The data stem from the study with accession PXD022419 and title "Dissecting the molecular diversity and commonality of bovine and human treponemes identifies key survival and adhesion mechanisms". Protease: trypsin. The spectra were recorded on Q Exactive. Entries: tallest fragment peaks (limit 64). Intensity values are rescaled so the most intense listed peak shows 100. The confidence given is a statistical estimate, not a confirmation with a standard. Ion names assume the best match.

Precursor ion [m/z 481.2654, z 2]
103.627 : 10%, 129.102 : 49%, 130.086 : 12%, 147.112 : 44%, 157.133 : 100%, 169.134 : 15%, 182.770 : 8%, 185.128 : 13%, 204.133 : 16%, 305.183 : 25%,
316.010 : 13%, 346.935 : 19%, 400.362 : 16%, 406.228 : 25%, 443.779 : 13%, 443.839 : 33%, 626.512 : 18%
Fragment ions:
129.102,y1-H2O
130.086,y1-NH3
147.112,y1
157.133,a2
185.128,b2
204.133,y2
305.183,y3
406.228,y4
Best match: ALELETTGK
Conf.: 99%
Modified residues: none; Elemental formula: C41H72N10O16; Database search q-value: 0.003; Residues whose order the peaks leave open: A1-L2, E3-E5